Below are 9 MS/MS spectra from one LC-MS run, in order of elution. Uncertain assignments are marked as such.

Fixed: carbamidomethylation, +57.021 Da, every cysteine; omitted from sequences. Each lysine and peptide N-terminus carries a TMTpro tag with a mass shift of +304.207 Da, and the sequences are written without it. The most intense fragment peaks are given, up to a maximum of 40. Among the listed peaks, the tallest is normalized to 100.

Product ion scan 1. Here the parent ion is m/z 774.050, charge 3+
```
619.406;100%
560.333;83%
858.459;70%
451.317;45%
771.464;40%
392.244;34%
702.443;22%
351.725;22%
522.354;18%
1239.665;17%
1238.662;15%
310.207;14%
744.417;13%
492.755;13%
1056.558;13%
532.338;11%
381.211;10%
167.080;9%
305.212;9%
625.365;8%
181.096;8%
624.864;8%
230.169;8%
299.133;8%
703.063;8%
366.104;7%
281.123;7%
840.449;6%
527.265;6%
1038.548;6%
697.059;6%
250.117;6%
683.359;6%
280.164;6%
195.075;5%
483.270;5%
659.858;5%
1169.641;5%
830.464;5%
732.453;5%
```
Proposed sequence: SPAPSNPTLS[Phospho]PST[Phospho]PAK
Certainty: good, 95%
Modifications: phosphorylation on S10 and phosphorylation on T13 | Measured neutral mass: 2319.128 Da
Assignments: 281.123 [internal-PSN-H2O] | 299.133 [internal-PSN] | 305.212 [intact tag] | 310.207 [y3^2+] | 351.725 [y4-H3PO4^2+] | 366.104 [internal-PST[Phospho]] | 392.244 [b1] | 451.317 [y1] | 492.755 [y6^2+] | 522.354 [y2] | 527.265 [y7-H3PO4^2+] | 532.338 [a3] | 560.333 [b3] | 619.406 [y3] | 702.443 [y4-H3PO4] | 744.417 [b5] | 830.464 [a6] | 840.449 [b6-H2O] | 858.459 [b6] | 1038.548 [b8-H2O] | 1056.558 [b8] | 1169.641 [b9] | 1238.662 [b10-H3PO4] | 1239.665 [b10-H3PO4 iso1]

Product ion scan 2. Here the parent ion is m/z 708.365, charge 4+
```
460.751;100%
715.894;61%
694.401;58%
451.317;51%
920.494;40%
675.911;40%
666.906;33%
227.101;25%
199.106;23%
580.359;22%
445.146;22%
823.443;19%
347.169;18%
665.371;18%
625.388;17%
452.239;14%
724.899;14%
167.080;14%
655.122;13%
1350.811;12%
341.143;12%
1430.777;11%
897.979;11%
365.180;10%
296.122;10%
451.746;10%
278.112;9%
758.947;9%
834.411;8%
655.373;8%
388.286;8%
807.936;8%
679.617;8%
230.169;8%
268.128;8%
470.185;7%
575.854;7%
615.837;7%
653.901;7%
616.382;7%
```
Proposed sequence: KGSLS[Phospho]SVTPS[Phospho]PTPENEK
Certainty: speculative, 30%
Next best: KGSLSS[Phospho]VTPS[Phospho]PTPENEK (speculative, 25%); KGS[Phospho]LSSVTPS[Phospho]PTPENEK (speculative, 25%)
Same sequence; the site is what is uncertain.
Measured neutral mass: 2829.431 Da
Assignments, assuming the first: 199.106 [internal-TP] | 227.101 [internal-PE] | 341.143 [internal-PEN] | 451.317 [y1] | 451.746 [y5-H2O^2+] | 452.239 [y5-NH3^2+] | 460.751 [y5^2+] | 470.185 [internal-PENE] | 575.854 [b6-H3PO4^2+] | 580.359 [y2] | 615.837 [b6-H2O^2+] | 625.388 [b7-H3PO4^2+] | 665.371 [b7-H2O^2+] | 675.911 [b8-H3PO4^2+] | 694.401 [y3] | 715.894 [b8-H2O^2+] | 724.899 [b8^2+] | 807.936 [b10-H3PO4^2+] | 823.443 [y4] | 920.494 [y5] | 1350.811 [b8-H3PO4] | 1430.777 [b8-H2O]

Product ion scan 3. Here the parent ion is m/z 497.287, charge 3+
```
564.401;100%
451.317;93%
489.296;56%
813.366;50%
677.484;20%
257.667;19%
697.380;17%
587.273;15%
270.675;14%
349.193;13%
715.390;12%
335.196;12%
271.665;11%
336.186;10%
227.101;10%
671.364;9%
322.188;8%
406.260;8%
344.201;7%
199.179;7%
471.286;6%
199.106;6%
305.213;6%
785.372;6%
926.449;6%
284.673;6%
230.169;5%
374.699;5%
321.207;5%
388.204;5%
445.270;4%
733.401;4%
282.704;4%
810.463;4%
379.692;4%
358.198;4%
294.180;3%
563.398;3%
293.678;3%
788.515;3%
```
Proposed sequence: TT[Phospho]PEIIK
Certainty: firm, 99%
Modifications: phosphorylation on T2 | Measured neutral mass: 1488.839 Da
Assignments: 199.106 [internal-PE-CO] | 227.101 [internal-PE] | 282.704 [y2^2+] | 305.213 [intact tag] | 406.260 [b1] | 451.317 [y1] | 489.296 [b2-H3PO4] | 564.401 [y2] | 587.273 [b2] | 677.484 [y3] | 715.390 [b4-H3PO4] | 785.372 [a4] | 788.515 [y4-H2O] | 813.366 [b4] | 926.449 [b5]

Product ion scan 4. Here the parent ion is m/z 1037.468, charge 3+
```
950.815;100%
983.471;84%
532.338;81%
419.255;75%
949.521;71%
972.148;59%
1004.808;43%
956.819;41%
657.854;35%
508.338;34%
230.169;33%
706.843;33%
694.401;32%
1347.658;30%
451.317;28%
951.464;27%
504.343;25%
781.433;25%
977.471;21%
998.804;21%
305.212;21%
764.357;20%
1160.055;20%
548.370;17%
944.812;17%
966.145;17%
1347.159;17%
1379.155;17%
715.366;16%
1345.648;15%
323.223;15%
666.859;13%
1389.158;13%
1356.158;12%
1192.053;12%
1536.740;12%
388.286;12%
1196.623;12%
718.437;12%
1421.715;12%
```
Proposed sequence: NLPSSM[Oxidation]FVSSDDAS[Phospho]RS[Phospho]PASGEGK
Certainty: fair, 65%
Next best: NLPSSM[Oxidation]FVSS[Phospho]DDASRS[Phospho]PASGEGK (speculative, 5%); NLPSSM[Oxidation]FVS[Phospho]SDDASRS[Phospho]PASGEGK (speculative, 5%)
Same sequence; the site is what is uncertain.
Measured neutral mass: 3109.382 Da
Assignments, assuming the first: 305.212 [intact tag] | 419.255 [b1] | 451.317 [y1] | 504.343 [a2] | 508.338 [y2] | 532.338 [b2] | 694.401 [y4] | 706.843 [y11-H3PO4^2+] | 764.357 [y12-H3PO4^2+] | 781.433 [y5] | 949.521 [y7] | 1004.808 [prec-H3PO4^3+] | 1196.623 [b8] | 1421.715 [b11-CH4SO] | 1536.740 [b12-CH4SO]

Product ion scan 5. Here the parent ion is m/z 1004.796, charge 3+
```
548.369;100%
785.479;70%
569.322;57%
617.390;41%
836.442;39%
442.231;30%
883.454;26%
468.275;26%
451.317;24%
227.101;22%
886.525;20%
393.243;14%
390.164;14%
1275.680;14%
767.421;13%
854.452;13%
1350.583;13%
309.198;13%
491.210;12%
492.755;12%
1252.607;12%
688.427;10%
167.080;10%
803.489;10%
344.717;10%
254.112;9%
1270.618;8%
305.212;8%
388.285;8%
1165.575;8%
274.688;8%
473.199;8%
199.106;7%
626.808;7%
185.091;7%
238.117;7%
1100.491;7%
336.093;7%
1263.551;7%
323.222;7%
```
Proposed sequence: YTPTS[Phospho]PSYSPSSPEYTPAS[Phospho]PK
Certainty: tentative, 55%
Next best: YTPTSPS[Phospho]YSPSSPEYTPAS[Phospho]PK (speculative, 30%); YTPTSPSYS[Phospho]PSSPEYTPAS[Phospho]PK (speculative, 5%)
Same sequence; the site is what is uncertain.
Measured neutral mass: 3011.366 Da
Assignments, assuming the first: 167.080 [internal-PS-H2O] | 185.091 [internal-PS] | 199.106 [internal-TP] | 227.101 [internal-PE] | 274.688 [y2^2+] | 305.212 [intact tag] | 309.198 [y3-H3PO4^2+] | 336.093 [internal-PAS[Phospho]] | 344.717 [y4-H3PO4^2+] | 390.164 [internal-PEY] | 393.243 [y5-H3PO4^2+] | 442.231 [y5^2+] | 451.317 [y1] | 468.275 [b1] | 491.210 [internal-PEYT] | 492.755 [y6^2+] | 548.369 [y2] | 569.322 [b2] | 617.390 [y3-H3PO4] | 688.427 [y4-H3PO4] | 767.421 [b4] | 785.479 [y5-H3PO4] | 836.442 [b5-H3PO4] | 883.454 [y5] | 886.525 [y6-H3PO4] | 1100.491 [b7-H2O] | 1263.551 [b8-H2O] | 1270.618 [b9-H3PO4] | 1275.680 [y9-H3PO4] | 1350.583 [b9-H2O]

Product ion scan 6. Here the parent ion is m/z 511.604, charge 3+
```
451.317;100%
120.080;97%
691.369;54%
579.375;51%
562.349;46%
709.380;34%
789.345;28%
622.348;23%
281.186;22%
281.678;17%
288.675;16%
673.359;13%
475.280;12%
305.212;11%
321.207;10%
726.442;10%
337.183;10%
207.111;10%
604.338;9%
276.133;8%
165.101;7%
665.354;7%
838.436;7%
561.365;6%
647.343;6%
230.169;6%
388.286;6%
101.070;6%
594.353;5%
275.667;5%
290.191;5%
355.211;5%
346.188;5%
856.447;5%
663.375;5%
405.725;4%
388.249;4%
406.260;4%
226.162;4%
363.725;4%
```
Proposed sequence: TS[Phospho]FSFQK
Certainty: good, 95%
Modifications: phosphorylation on S2 | Measured neutral mass: 1531.790 Da
Assignments: 101.070 [immonium Q] | 120.080 [immonium F] | 226.162 [y1^2+] | 276.133 [internal-FQ] | 281.678 [y2-NH3^2+] | 290.191 [y2^2+] | 305.212 [intact tag] | 355.211 [y3-NH3^2+] | 363.725 [y3^2+] | 406.260 [b1] | 451.317 [y1] | 475.280 [b2-H3PO4] | 561.365 [y2-H2O] | 562.349 [y2-NH3] | 579.375 [y2] | 622.348 [b3-H3PO4] | 709.380 [b4-H3PO4] | 726.442 [y3] | 789.345 [b4-H2O] | 856.447 [b5-H3PO4]

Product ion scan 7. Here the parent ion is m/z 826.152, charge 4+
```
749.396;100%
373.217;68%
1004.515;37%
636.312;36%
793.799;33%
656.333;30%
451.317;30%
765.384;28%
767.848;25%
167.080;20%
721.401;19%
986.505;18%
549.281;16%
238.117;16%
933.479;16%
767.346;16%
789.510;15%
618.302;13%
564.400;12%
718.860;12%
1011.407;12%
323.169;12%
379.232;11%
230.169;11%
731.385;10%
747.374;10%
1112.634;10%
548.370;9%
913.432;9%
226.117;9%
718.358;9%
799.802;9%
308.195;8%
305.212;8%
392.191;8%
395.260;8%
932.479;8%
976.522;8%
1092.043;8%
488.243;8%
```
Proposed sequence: EDSLPSAPPLANGSQPPQSLSTS[Phospho]PADPTR
Certainty: fair, 65%
Next best: EDSLPSAPPLANGSQPPQSLS[Phospho]TSPADPTR (speculative, 15%); EDSLPSAPPLANGSQPPQSLST[Phospho]SPADPTR (speculative, 5%)
Same sequence; the site is what is uncertain.
Measured neutral mass: 3300.579 Da
Assignments, assuming the first: 226.117 [internal-QP] | 305.212 [intact tag] | 308.195 [internal-PPL] | 323.169 [internal-QPP] | 373.217 [y3] | 379.232 [internal-APPL] | 488.243 [y4] | 549.281 [b2] | 618.302 [b3-H2O] | 636.312 [b3] | 656.333 [y6] | 718.358 [y14-H3PO4^2+] | 718.860 [y14-H3PO4^2+ iso1] | 721.401 [a4] | 731.385 [b4-H2O] | 749.396 [b4] | 767.346 [y14^2+] | 767.848 [y14^2+ iso1] | 913.432 [y9-H3PO4] | 933.479 [b6] | 976.522 [a7] | 986.505 [b7-H2O] | 1004.515 [b7] | 1011.407 [y9]

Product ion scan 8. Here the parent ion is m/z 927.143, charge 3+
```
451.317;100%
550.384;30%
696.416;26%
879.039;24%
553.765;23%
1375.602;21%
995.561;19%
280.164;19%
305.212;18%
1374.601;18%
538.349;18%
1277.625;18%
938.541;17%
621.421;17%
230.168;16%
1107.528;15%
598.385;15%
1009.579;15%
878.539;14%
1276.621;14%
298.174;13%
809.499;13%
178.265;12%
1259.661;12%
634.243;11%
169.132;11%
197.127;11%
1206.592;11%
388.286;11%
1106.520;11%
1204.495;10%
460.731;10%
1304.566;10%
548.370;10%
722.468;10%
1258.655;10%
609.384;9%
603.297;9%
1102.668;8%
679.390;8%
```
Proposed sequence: SSSLDS[Phospho]GADVAPVTLGDTTAVK
Certainty: fair, 80%
Measured neutral mass: 2778.407 Da
Assignments: 280.164 [internal-PVT-H2O] | 298.174 [internal-PVT] | 305.212 [intact tag] | 451.317 [y1] | 550.384 [y2] | 621.421 [y3] | 679.390 [b4] | 722.468 [y4] | 938.541 [y6] | 995.561 [y7] | 1106.520 [b9-H3PO4] | 1204.495 [b9] | 1276.621 [b11-H3PO4] | 1277.625 [b11-H3PO4 iso1] | 1374.601 [b11] | 1375.602 [b11 iso1]

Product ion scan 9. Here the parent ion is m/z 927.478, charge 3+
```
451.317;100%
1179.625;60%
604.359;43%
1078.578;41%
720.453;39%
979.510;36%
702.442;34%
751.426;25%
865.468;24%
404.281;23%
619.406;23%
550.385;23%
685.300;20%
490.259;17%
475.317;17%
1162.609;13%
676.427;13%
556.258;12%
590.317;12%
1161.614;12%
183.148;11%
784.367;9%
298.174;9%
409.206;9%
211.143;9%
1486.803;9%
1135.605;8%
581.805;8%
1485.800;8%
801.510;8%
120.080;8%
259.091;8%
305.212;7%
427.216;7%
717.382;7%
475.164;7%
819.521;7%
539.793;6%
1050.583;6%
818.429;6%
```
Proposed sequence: VAEFNNVTPLSEEEVTS[Phospho]VK
Certainty: firm, 99%
Modifications: phosphorylation on S17 | Measured neutral mass: 2779.412 Da
Assignments: 120.080 [immonium F] | 183.148 [internal-PL-CO] | 211.143 [internal-PL] | 259.091 [internal-EE] | 298.174 [internal-VTP] | 305.212 [intact tag] | 404.281 [b1] | 427.216 [internal-PLSE] | 451.317 [y1] | 475.164 [internal-SEEE] | 475.317 [b2] | 550.385 [y2] | 556.258 [internal-PLSEE] | 604.359 [b3] | 619.406 [y3-H3PO4] | 685.300 [internal-PLSEEE] | 717.382 [y3] | 720.453 [y4-H3PO4] | 751.426 [b4] | 818.429 [y4] | 819.521 [y5-H3PO4] | 865.468 [b5] | 979.510 [b6] | 1050.583 [a7] | 1078.578 [b7] | 1161.614 [b8-H2O] | 1162.609 [b8-NH3] | 1179.625 [b8]

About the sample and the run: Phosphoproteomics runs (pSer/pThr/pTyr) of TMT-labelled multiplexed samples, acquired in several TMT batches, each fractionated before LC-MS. Recorded for this sample: fraction: 6. Enzyme used for proteolysis: trypsin. Fragmentation method: HCD.